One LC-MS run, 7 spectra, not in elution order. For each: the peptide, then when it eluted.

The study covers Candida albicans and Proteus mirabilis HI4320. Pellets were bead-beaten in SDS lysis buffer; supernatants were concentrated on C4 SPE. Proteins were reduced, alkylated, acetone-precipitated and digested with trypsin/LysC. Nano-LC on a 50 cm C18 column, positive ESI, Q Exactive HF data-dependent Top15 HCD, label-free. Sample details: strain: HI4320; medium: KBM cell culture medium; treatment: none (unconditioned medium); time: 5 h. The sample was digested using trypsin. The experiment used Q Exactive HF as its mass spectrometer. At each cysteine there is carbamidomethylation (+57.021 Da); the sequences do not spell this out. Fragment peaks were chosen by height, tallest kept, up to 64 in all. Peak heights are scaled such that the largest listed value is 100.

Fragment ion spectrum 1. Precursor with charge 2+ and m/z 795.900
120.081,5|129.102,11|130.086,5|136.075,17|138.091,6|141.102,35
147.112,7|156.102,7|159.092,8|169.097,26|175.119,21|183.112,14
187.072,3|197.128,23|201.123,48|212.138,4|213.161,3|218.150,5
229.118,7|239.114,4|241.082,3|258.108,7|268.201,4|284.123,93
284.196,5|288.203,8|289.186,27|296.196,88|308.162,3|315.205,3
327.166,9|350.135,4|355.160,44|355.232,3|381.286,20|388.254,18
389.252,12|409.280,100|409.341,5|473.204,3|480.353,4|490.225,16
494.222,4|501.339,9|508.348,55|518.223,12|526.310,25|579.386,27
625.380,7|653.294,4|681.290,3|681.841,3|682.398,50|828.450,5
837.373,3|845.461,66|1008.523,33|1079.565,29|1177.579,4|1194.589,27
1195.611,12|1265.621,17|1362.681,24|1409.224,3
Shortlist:
  EVPADAYYGVHTLR | 99%
Peak identities:
120.081,5 (?)|129.102,11 (?)|130.086,5 (?)|136.075,17 (Y immonium)|138.091,6 (?)|141.102,35 (?)
147.112,7 (?)|156.102,7 (?)|159.092,8 (?)|169.097,26 (?)|175.119,21 (y1)|183.112,14 (?)
187.072,3 (?)|197.128,23 (?)|201.123,48 (a2)|212.138,4 (?)|213.161,3 (?)|218.150,5 (?)
229.118,7 (b2)|239.114,4 (?)|241.082,3 (?)|258.108,7 (int(ADA))|268.201,4 (?)|284.123,93 (int(PAD))
284.196,5 (?)|288.203,8 (y2)|289.186,27 (?)|296.196,88 (?)|308.162,3 (b3-H2O)|315.205,3 (?)
327.166,9 (?)|350.135,4 (int(DAY))|355.160,44 (int(PADA))|355.232,3 (?)|381.286,20 (?)|388.254,18 (?)
389.252,12 (y3)|409.280,100 (?)|409.341,5 (?)|473.204,3 (?)|480.353,4 (?)|490.225,16 (?)
494.222,4 (b5-H2O)|501.339,9 (?)|508.348,55 (?)|518.223,12 (int(PADAY))|526.310,25 (y4)|579.386,27 (?)
625.380,7 (y5)|653.294,4 (?)|681.290,3 (int(PADAYY))|681.841,3 (y12^2+)|682.398,50 (y6)|828.450,5 (?)
837.373,3 (?)|845.461,66 (y7)|1008.523,33 (y8)|1079.565,29 (y9)|1177.579,4 (?)|1194.589,27 (y10)
1195.611,12 (?)|1265.621,17 (y11)|1362.681,24 (y12)|1409.224,3 (?)
Retention time: 58.1 min

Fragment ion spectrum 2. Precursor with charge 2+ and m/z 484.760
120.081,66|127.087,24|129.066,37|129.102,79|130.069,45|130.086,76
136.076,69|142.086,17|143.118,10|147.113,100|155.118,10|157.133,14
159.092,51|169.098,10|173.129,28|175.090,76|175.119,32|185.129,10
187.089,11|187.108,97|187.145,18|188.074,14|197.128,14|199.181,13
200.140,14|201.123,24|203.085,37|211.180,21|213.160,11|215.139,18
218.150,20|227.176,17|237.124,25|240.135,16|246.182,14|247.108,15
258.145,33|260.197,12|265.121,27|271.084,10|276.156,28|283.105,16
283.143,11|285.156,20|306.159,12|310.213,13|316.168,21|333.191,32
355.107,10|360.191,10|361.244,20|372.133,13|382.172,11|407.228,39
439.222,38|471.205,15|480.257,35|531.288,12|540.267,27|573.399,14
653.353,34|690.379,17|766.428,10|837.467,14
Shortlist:
  MAILTYEK | 99%
Peak identities:
120.081,66 (?)|127.087,24 (?)|129.066,37 (?)|129.102,79 (y1-H2O)|130.069,45 (?)|130.086,76 (y1-NH3)
136.076,69 (Y immonium)|142.086,17 (?)|143.118,10 (?)|147.113,100 (y1)|155.118,10 (?)|157.133,14 (?)
159.092,51 (?)|169.098,10 (?)|173.129,28 (?)|175.090,76 (a2)|175.119,32 (?)|185.129,10 (?)
187.089,11 (?)|187.108,97 (?)|187.145,18 (?)|188.074,14 (?)|197.128,14 (?)|199.181,13 (?)
200.140,14 (?)|201.123,24 (?)|203.085,37 (b2)|211.180,21 (?)|213.160,11 (?)|215.139,18 (?)
218.150,20 (?)|227.176,17 (?)|237.124,25 (?)|240.135,16 (?)|246.182,14 (?)|247.108,15 (?)
258.145,33 (y2-H2O)|260.197,12 (?)|265.121,27 (?)|271.084,10 (?)|276.156,28 (y2)|283.105,16 (?)
283.143,11 (?)|285.156,20 (?)|306.159,12 (?)|310.213,13 (?)|316.168,21 (b3)|333.191,32 (?)
355.107,10 (?)|360.191,10 (?)|361.244,20 (?)|372.133,13 (?)|382.172,11 (?)|407.228,39 (?)
439.222,38 (y3)|471.205,15 (?)|480.257,35 (?)|531.288,12 (?)|540.267,27 (y4)|573.399,14 (?)
653.353,34 (y5)|690.379,17 (?)|766.428,10 (y6)|837.467,14 (y7)
Retention time: 51.7 min

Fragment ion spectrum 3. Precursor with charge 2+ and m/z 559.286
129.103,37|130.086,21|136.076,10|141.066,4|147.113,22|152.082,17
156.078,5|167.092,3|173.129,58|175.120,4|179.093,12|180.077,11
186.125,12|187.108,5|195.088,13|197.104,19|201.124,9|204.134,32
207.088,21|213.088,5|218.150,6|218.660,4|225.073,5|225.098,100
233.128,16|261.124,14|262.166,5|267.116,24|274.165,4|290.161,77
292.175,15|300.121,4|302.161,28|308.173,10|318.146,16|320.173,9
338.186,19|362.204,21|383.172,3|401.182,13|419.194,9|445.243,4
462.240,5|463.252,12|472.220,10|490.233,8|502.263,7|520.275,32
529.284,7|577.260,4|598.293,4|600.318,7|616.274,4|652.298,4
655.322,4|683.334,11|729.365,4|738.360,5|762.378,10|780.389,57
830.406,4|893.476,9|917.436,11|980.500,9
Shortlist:
  HSLPYGTASGK | 99%
Peak identities:
129.103,37 (y1-H2O)|130.086,21 (y1-NH3)|136.076,10 (Y immonium)|141.066,4 (?)|147.113,22 (y1)|152.082,17 (?)
156.078,5 (?)|167.092,3 (?)|173.129,58 (int(SL-CO))|175.120,4 (?)|179.093,12 (?)|180.077,11 (?)
186.125,12 (y2-H2O)|187.108,5 (y2-NH3)|195.088,13 (?)|197.104,19 (a2)|201.124,9 (int(SL))|204.134,32 (y2)
207.088,21 (b2-H2O)|213.088,5 (?)|218.150,6 (?)|218.660,4 (?)|225.073,5 (?)|225.098,100 (b2)
233.128,16 (int(PY-CO))|261.124,14 (int(PY))|262.166,5 (?)|267.116,24 (?)|274.165,4 (?)|290.161,77 (?)
292.175,15 (?)|300.121,4 (?)|302.161,28 (?)|308.173,10 (?)|318.146,16 (int(PYG))|320.173,9 (b3-H2O)
338.186,19 (b3)|362.204,21 (y4)|383.172,3 (?)|401.182,13 (?)|419.194,9 (int(PYGT))|445.243,4 (y5-H2O)
462.240,5 (?)|463.252,12 (y5)|472.220,10 (?)|490.233,8 (int(PYGTA))|502.263,7 (y6-H2O)|520.275,32 (y6)
529.284,7 (?)|577.260,4 (int(PYGTAS))|598.293,4 (b5)|600.318,7 (?)|616.274,4 (?)|652.298,4 (?)
655.322,4 (b6)|683.334,11 (y7)|729.365,4 (?)|738.360,5 (b7-H2O)|762.378,10 (y8-H2O)|780.389,57 (y8)
830.406,4 (?)|893.476,9 (y9)|917.436,11 (?)|980.500,9 (y10)
Retention time: 19.8 min

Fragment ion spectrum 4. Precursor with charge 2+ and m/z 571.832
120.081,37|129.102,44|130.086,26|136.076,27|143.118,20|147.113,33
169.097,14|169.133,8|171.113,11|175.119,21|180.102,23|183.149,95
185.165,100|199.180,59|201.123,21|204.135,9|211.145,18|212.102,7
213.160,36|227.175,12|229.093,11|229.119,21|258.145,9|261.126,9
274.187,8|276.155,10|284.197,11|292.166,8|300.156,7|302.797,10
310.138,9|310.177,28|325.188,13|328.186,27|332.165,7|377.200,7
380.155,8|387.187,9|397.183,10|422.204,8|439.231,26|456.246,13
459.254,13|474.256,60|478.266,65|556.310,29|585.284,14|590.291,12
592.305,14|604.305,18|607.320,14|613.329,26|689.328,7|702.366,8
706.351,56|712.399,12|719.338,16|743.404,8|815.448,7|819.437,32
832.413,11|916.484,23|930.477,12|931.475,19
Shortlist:
  LLPINNPAYK | 99%
Peak identities:
120.081,37 (?)|129.102,44 (y1-H2O)|130.086,26 (y1-NH3)|136.076,27 (Y immonium)|143.118,20 (?)|147.113,33 (y1)
169.097,14 (?)|169.133,8 (?)|171.113,11 (?)|175.119,21 (?)|180.102,23 (?)|183.149,95 (?)
185.165,100 (?)|199.180,59 (a2)|201.123,21 (?)|204.135,9 (?)|211.145,18 (?)|212.102,7 (?)
213.160,36 (?)|227.175,12 (b2)|229.093,11 (?)|229.119,21 (?)|258.145,9 (?)|261.126,9 (?)
274.187,8 (?)|276.155,10 (?)|284.197,11 (?)|292.166,8 (y2-H2O)|300.156,7 (?)|302.797,10 (?)
310.138,9 (?)|310.177,28 (y2)|325.188,13 (int(PIN))|328.186,27 (?)|332.165,7 (?)|377.200,7 (?)
380.155,8 (?)|387.187,9 (?)|397.183,10 (int(NNPA))|422.204,8 (?)|439.231,26 (int(PINN))|456.246,13 (?)
459.254,13 (?)|474.256,60 (?)|478.266,65 (y4)|556.310,29 (?)|585.284,14 (?)|590.291,12 (?)
592.305,14 (y5)|604.305,18 (?)|607.320,14 (int(PINNPA))|613.329,26 (?)|689.328,7 (y6-NH3)|702.366,8 (?)
706.351,56 (y6)|712.399,12 (?)|719.338,16 (?)|743.404,8 (?)|815.448,7 (?)|819.437,32 (y7)
832.413,11 (?)|916.484,23 (y8)|930.477,12 (?)|931.475,19 (?)
Probably co-isolated: LVDIVEPTEK, 2+, precursor 571.82. Ions: b2 213.160, y2 276.155, b3 328.186, y3 377.200, y4 474.256, y6 702.366, y7 815.448, y8 930.477
Retention time: 55.0 min

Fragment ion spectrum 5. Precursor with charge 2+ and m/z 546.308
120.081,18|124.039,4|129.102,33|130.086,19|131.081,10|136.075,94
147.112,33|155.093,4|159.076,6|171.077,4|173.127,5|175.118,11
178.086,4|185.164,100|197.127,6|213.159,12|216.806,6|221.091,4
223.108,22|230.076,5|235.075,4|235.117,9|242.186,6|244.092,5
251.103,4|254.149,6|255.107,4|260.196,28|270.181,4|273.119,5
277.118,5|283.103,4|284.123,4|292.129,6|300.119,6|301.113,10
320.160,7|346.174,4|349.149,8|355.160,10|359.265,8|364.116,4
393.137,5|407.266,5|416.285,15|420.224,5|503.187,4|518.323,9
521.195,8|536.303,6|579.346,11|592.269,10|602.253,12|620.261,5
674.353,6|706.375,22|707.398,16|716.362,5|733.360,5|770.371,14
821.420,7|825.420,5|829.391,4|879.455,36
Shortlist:
  VIGDGAYGVLK | 99%
Peak identities:
120.081,18 (?)|124.039,4 (?)|129.102,33 (y1-H2O)|130.086,19 (y1-NH3)|131.081,10 (?)|136.075,94 (Y immonium)
147.112,33 (y1)|155.093,4 (?)|159.076,6 (?)|171.077,4 (?)|173.127,5 (?)|175.118,11 (?)
178.086,4 (?)|185.164,100 (a2)|197.127,6 (?)|213.159,12 (b2)|216.806,6 (?)|221.091,4 (int(YG))
223.108,22 (?)|230.076,5 (int(GDG))|235.075,4 (?)|235.117,9 (?)|242.186,6 (a3)|244.092,5 (int(DGA))
251.103,4 (?)|254.149,6 (?)|255.107,4 (?)|260.196,28 (y2)|270.181,4 (b3)|273.119,5 (?)
277.118,5 (?)|283.103,4 (?)|284.123,4 (?)|292.129,6 (int(GAY))|300.119,6 (?)|301.113,10 (int(GDGA))
320.160,7 (int(YGV))|346.174,4 (?)|349.149,8 (int(GAYG))|355.160,10 (?)|359.265,8 (y3)|364.116,4 (?)
393.137,5 (?)|407.266,5 (?)|416.285,15 (y4)|420.224,5 (?)|503.187,4 (?)|518.323,9 (?)
521.195,8 (?)|536.303,6 (?)|579.346,11 (y5)|592.269,10 (?)|602.253,12 (?)|620.261,5 (?)
674.353,6 (?)|706.375,22 (?)|707.398,16 (?)|716.362,5 (?)|733.360,5 (?)|770.371,14 (?)
821.420,7 (?)|825.420,5 (?)|829.391,4 (?)|879.455,36 (y9)
Retention time: 60.0 min

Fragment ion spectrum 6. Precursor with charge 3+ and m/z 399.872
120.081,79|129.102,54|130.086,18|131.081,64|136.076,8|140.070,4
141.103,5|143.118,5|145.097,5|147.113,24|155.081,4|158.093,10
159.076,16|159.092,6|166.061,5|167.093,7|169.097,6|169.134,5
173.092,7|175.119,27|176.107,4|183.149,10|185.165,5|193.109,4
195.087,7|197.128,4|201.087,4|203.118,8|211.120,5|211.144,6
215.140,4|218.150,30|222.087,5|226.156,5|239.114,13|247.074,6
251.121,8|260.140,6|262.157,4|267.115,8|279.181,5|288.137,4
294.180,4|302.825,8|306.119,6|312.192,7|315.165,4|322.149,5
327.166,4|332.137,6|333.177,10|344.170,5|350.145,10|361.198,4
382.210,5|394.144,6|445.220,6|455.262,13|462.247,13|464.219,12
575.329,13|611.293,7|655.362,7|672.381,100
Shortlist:
  SAETHPLTWR | 99%
Peak identities:
120.081,79 (?)|129.102,54 (?)|130.086,18 (?)|131.081,64 (a2)|136.076,8 (?)|140.070,4 (?)
141.103,5 (?)|143.118,5 (?)|145.097,5 (?)|147.113,24 (?)|155.081,4 (?)|158.093,10 (y1-NH3)
159.076,16 (b2)|159.092,6 (W immonium)|166.061,5 (?)|167.093,7 (?)|169.097,6 (?)|169.134,5 (?)
173.092,7 (?)|175.119,27 (y1)|176.107,4 (?)|183.149,10 (?)|185.165,5 (?)|193.109,4 (?)
195.087,7 (?)|197.128,4 (?)|201.087,4 (?)|203.118,8 (?)|211.120,5 (?)|211.144,6 (?)
215.140,4 (?)|218.150,30 (?)|222.087,5 (?)|226.156,5 (?)|239.114,13 (?)|247.074,6 (?)
251.121,8 (?)|260.140,6 (?)|262.157,4 (?)|267.115,8 (?)|279.181,5 (?)|288.137,4 (?)
294.180,4 (int(PLT-H2O))|302.825,8 (?)|306.119,6 (?)|312.192,7 (int(PLT))|315.165,4 (?)|322.149,5 (?)
327.166,4 (?)|332.137,6 (?)|333.177,10 (?)|344.170,5 (y2-NH3)|350.145,10 (?)|361.198,4 (y2)
382.210,5 (?)|394.144,6 (?)|445.220,6 (y3-NH3)|455.262,13 (?)|462.247,13 (y3)|464.219,12 (?)
575.329,13 (y4)|611.293,7 (?)|655.362,7 (y5-NH3)|672.381,100 (y5)
Retention time: 26.7 min

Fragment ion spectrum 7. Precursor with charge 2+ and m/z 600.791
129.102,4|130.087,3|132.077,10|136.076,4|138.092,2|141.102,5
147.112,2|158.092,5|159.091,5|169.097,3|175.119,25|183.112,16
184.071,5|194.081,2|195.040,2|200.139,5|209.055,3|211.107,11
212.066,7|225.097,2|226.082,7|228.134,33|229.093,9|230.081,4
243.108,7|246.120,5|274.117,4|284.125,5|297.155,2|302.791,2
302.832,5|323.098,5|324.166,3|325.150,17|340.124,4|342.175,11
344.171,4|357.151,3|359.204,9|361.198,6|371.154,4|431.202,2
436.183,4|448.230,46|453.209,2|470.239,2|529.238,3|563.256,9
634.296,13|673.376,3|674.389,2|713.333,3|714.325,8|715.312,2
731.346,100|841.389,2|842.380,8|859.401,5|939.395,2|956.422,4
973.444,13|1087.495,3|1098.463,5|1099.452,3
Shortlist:
  LNNQPADSWR | 99%
Peak identities:
129.102,4 (?)|130.087,3 (?)|132.077,10 (?)|136.076,4 (?)|138.092,2 (?)|141.102,5 (int(PA-CO))
147.112,2 (?)|158.092,5 (y1-NH3)|159.091,5 (W immonium)|169.097,3 (int(PA))|175.119,25 (y1)|183.112,16 (?)
184.071,5 (?)|194.081,2 (?)|195.040,2 (?)|200.139,5 (a2)|209.055,3 (?)|211.107,11 (b2-NH3)
212.066,7 (?)|225.097,2 (?)|226.082,7 (?)|228.134,33 (b2)|229.093,9 (int(NN))|230.081,4 (?)
243.108,7 (int(NQ))|246.120,5 (?)|274.117,4 (int(SW))|284.125,5 (int(PAD))|297.155,2 (int(QPA))|302.791,2 (?)
302.832,5 (?)|323.098,5 (?)|324.166,3 (b3-H2O)|325.150,17 (b3-NH3)|340.124,4 (?)|342.175,11 (b3)
344.171,4 (y2-NH3)|357.151,3 (int(NNQ))|359.204,9 (?)|361.198,6 (y2)|371.154,4 (int(PADS))|431.202,2 (y3-NH3)
436.183,4 (?)|448.230,46 (y3)|453.209,2 (b4-NH3)|470.239,2 (b4)|529.238,3 (?)|563.256,9 (y4)
634.296,13 (y5)|673.376,3 (?)|674.389,2 (?)|713.333,3 (y6-H2O)|714.325,8 (y6-NH3)|715.312,2 (?)
731.346,100 (y6)|841.389,2 (y7-H2O)|842.380,8 (y7-NH3)|859.401,5 (y7)|939.395,2 (?)|956.422,4 (y8-NH3)
973.444,13 (y8)|1087.495,3 (y9)|1098.463,5 (?)|1099.452,3 (?)
Retention time: 27.0 min